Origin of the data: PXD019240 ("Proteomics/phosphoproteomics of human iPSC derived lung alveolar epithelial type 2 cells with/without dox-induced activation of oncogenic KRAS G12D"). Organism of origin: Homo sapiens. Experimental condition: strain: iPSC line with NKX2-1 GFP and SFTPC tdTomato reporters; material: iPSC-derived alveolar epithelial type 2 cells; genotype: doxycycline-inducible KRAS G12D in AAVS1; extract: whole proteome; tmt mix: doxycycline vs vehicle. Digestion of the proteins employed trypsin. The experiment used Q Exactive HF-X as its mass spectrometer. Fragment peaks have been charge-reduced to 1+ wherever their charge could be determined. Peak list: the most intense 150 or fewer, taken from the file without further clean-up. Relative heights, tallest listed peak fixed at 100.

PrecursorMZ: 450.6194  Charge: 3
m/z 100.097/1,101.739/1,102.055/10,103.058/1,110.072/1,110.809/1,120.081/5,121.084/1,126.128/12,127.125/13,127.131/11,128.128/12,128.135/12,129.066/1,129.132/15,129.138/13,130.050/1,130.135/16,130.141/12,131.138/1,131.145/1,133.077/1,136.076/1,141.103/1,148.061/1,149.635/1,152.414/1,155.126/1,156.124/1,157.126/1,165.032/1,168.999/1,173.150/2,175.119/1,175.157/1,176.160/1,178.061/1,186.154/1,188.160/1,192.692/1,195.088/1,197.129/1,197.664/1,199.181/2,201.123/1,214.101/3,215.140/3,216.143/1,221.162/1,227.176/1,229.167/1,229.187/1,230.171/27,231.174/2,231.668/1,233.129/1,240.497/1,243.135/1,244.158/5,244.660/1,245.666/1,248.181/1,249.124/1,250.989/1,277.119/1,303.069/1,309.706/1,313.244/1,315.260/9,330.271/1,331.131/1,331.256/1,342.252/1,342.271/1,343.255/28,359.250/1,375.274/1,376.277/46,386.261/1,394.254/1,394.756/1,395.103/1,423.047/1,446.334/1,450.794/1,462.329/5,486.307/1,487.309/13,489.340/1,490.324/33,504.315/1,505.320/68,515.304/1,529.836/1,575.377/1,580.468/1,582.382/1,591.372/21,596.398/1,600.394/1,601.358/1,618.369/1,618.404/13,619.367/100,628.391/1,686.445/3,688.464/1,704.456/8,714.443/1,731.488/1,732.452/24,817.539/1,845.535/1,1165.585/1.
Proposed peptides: {"(tmt)-LFELLEK(tmt)": "75%", "(tmt)-IFEILEK(tmt)": "25%"}
The sequence fits with Ile and with Leu.
Observed mass: 1348.836 Da
Peak annotations (top candidate): Imm-E (102.055), Imm-E isotope (103.058), Imm-F (120.081), Imm-F isotope (121.084), reporter (126.128), reporter (127.125), reporter (127.131), reporter (128.128), reporter (128.135), reporter (129.132), reporter (129.138), reporter (130.135), reporter (130.141), reporter (131.138), reporter (131.145), LL-CO internal (199.181), EL-CO internal (215.140), EL-CO internal isotope (216.143), LL internal (227.176), tag ion (230.171), tag ion isotope (231.174), EL internal (243.135), y2-H2O 2+ (244.158), y2-H2O 2+ isotope (244.660), FE-CO internal (249.124), FE internal (277.119), y3 2+ (309.706), a1 (315.260), b1 (343.255), y1-NH3 (359.250), y1 (376.277), a2 (462.329), y2-H2O (487.309), b2 (490.324), y2 (505.320), a3 (591.372), y3-H2O (600.394), b3-H2O (601.358), y3 (618.404), b3 (619.367), a4 (704.456), b4-H2O (714.443), y4 (731.488), b4 (732.452), a5 (817.539), b5 (845.535)